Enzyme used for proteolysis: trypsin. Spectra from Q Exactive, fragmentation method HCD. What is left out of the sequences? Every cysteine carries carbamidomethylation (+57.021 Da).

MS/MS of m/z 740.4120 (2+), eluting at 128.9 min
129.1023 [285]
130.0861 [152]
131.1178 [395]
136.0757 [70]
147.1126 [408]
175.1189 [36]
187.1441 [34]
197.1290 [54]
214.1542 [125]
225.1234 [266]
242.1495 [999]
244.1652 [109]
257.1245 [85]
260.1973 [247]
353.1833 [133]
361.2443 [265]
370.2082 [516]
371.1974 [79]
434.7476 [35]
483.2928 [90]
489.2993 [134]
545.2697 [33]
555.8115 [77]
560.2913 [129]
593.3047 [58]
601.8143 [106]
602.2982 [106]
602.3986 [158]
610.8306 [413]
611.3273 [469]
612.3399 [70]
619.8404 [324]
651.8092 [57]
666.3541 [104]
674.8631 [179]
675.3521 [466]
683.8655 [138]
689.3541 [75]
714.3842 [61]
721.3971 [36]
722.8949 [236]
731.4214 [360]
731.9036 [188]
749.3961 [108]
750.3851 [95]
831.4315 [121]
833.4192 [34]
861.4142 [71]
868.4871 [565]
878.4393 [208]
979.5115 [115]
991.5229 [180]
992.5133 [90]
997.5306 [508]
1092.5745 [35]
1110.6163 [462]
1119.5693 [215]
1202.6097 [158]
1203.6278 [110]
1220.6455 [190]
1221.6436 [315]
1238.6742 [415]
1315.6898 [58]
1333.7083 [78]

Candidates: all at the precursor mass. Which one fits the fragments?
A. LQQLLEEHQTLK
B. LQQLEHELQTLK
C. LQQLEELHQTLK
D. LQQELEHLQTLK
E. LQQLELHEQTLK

Option B. Per candidate, the matched b and y ions number 18 for A, 23 for B, 21 for C, 21 for D and 21 for E.

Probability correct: 0.99
Peak assignments: 242.1495 is b2 | 868.4871 is y7 | 370.2082 is b3 | 997.5306 is y8 | 611.3273 is y10-NH3^2 | 675.3521 is y11-NH3^2 | 1110.6163 is y9 | 1238.6742 is y10 | 610.8306 is y10-H2O^2 | 147.1126 is y1 | 731.4214 is y6 | 619.8404 is y10^2 | 1221.6436 is y10-NH3 | 129.1023 is y1-H2O | 225.1234 is b2-NH3 | 361.2443 is y3 | 260.1973 is y2 | 1119.5693 is b9 | 878.4393 is b7 | 731.9036 is parent-NH3^2 | 991.5229 is b8 | 674.8631 is y11-H2O^2 | 1202.6097 is b10-H2O | 130.0861 is y1-NH3 | 683.8655 is y11^2 | 489.2993 is y4 | 353.1833 is b3-NH3 | 560.2913 is b9^2 | 214.1542 is a2 | 979.5115 is y8-H2O | 749.3961 is b6 | 602.2982 is b10-NH3^2 | 601.8143 is b10-H2O^2 | 483.2928 is b4 | 257.1245 is int. QQ | 1333.7083 is b11 | 555.8115 is y9^2 | 861.4142 is b7-NH3 | 612.3399 is b5 | 1315.6898 is b11-H2O | 721.3971 is a6 | 434.7476 is y7^2